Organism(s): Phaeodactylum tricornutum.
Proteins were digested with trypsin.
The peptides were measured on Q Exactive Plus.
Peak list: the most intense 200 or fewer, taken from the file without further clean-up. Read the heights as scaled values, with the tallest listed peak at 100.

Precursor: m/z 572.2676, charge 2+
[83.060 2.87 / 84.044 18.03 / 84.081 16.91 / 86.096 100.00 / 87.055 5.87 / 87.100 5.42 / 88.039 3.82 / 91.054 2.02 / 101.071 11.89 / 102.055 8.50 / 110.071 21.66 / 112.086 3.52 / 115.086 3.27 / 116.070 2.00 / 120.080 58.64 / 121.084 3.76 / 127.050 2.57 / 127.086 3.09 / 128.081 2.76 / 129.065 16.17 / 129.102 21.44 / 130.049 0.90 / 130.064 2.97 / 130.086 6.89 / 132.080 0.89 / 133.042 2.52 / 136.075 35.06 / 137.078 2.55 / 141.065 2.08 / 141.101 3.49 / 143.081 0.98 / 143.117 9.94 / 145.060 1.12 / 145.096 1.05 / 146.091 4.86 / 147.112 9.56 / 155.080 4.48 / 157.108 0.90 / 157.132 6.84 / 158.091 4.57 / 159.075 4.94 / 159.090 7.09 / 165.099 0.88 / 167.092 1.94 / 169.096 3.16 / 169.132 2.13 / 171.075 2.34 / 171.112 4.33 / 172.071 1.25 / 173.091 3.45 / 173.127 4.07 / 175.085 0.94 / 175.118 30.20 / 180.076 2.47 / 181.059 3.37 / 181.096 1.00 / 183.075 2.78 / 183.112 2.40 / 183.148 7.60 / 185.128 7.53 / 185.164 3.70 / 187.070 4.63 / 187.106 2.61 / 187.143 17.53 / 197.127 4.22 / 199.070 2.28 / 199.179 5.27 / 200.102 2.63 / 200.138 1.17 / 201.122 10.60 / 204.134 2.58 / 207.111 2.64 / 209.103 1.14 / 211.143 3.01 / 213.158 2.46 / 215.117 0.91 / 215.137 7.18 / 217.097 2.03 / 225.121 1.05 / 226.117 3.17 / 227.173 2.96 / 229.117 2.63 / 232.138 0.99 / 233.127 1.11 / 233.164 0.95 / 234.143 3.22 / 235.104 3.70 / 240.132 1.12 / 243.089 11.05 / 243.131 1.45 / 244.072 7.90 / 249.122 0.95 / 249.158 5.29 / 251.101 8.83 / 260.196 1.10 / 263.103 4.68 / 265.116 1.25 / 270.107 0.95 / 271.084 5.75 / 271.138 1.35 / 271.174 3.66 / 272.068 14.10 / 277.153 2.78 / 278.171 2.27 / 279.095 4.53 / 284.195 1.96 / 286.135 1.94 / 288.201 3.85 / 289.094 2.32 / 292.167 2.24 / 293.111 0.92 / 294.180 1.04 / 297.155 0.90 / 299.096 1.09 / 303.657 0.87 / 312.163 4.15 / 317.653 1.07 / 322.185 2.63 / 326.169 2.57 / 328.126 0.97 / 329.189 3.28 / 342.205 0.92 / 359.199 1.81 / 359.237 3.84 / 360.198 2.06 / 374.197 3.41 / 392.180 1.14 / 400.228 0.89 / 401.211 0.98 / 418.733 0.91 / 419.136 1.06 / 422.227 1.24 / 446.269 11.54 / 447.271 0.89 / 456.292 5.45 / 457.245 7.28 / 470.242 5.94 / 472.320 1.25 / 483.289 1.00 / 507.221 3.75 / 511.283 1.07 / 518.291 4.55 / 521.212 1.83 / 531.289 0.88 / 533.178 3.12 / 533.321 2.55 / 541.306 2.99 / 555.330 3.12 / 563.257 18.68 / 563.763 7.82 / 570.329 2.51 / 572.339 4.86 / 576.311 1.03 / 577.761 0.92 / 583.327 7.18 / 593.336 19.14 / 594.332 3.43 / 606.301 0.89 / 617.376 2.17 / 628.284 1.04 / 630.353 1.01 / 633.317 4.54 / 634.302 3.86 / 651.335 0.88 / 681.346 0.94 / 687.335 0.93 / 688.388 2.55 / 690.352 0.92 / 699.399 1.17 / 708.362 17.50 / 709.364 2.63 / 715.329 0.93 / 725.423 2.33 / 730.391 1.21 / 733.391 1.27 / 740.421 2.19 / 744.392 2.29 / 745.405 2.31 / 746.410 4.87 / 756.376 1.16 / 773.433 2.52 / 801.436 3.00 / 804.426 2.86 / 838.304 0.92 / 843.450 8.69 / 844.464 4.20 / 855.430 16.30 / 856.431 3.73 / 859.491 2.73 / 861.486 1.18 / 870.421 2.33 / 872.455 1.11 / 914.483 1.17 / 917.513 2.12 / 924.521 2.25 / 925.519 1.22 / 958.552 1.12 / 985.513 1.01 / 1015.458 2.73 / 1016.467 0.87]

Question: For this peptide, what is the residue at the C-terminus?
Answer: R, arginine.

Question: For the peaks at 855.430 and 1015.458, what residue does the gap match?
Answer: The two peaks differ by 160.028; this matches cysteine (C) with carbamidomethylation, residue mass 160.031.

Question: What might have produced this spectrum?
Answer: QC(+57.02)FDFSALR
ID confidence: 99%
Competing matches: none

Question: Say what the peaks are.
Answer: 86.096 [L/I immonium], 120.080 [F immonium], 175.118 [y1], 593.336 [y5], 563.257 [p-H2O++], 84.044 [Q-NH3 immonium], 708.362 [y6], 855.430 [y7], 272.068 [b2-NH3], 101.071 [a1], 446.269 [y4], 563.763 [p-H2O++ isotope], 271.084 [b2-H2O], 87.100 [L/I immonium isotope], 158.091 [y1-NH3], 288.201 [y2], 359.237 [y3], 88.039 [D immonium], 121.084 [F immonium isotope], 856.431 [y7 isotope], 271.174 [y2-NH3], 112.086 [R-NH3 immonium], 533.178 [b4-H2O], 1015.458 [y8], 709.364 [y6 isotope], 133.042 [C(cam) immonium], 289.094 [b2], 419.136 [b3-NH3], 576.311 [y5-NH3], 690.352 [y6-H2O], 157.108 [y1-H2O], 447.271 [y4 isotope], 1016.467 [y8 isotope]

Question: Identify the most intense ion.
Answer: Peak at m/z 86.096, assigned L/I immonium: the immonium ion of leucine or isoleucine.